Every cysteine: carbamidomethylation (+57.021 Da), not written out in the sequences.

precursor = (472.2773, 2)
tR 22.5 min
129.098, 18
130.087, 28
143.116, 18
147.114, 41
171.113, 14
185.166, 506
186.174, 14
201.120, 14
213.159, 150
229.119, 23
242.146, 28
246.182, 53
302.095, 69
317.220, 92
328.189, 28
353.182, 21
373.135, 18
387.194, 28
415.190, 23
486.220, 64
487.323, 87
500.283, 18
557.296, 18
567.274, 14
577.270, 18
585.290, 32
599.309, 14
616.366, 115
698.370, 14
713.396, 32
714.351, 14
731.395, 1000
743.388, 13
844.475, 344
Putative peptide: VLDEGIAVK (confidence 0.99)
Modified residues: none
Explained intensity: 85%
Cleavages seen: 7 of 8
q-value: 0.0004
Precursor neutral mass: 942.540 Da
Explained peaks: y1-NH3+ 130.087, y1+ 147.114, GI internal 171.113, a2+ 185.166, b2+ 213.159, LD internal 229.119, y2+ 246.182, y3+ 317.220, b3+ 328.189, y5+ 487.323, y6+ 616.366, b7+ 698.370, y7-H2O+ 713.396, y7+ 731.395, y8+ 844.475

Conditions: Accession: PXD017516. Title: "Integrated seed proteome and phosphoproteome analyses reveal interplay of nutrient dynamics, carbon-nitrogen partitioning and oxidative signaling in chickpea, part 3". Sample from Cicer arietinum. The peptides come from proteins digested with trypsin. MS/MS acquired on TripleTOF 6600.